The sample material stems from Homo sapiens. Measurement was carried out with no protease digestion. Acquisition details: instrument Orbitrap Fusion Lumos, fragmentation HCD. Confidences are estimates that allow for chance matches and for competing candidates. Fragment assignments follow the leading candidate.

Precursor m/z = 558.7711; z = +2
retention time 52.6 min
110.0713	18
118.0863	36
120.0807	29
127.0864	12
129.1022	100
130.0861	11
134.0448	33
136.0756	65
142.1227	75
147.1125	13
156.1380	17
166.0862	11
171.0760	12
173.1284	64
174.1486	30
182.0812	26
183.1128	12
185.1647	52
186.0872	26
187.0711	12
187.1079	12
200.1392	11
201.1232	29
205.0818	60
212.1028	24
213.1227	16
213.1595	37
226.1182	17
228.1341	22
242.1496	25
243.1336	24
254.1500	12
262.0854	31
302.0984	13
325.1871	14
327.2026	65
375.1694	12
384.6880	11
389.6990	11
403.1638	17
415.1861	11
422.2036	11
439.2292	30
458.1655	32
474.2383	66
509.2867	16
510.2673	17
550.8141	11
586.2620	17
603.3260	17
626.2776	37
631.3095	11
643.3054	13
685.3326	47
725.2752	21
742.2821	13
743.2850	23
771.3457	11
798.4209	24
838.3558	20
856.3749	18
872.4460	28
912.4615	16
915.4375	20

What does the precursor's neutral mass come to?
Mass (neutral) 1115.528 Da, computed as (m/z − 1.00728) × 2.

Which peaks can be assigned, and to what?
* 134.0448 = y1 +D
* 205.0818 = y2 +A
* 643.3054 = y6
* 213.1595 = b2 +VL
* 327.2026 = b3 +N
* 474.2383 = b4 +M[Oxidation]
* 685.3326 = b6 +PN
* 798.4209 = b7 +L
* 912.4615 = b8 +N
* 187.0711 = y2-18
* 302.0984 = y3-17
* 415.1861 = y4-17
* 626.2776 = y6-17
* 185.1647 = a2
* 325.1871 = internal PNL
* 375.1694 = internal LNM[Oxidation]
* 439.2292 = internal PNLN
* 510.2673 = internal PNLNA

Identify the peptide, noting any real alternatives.
1. VLNM[Oxidation]PNLNAD [99%]

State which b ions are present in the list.
b2, b3, b4, b6, b7 and b8.

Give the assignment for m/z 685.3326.
The annotation at m/z 685.3326 is b6, which stands for the first 6 residues (VLNMPN), charge 1+.

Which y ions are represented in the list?
y1, y2 and y6.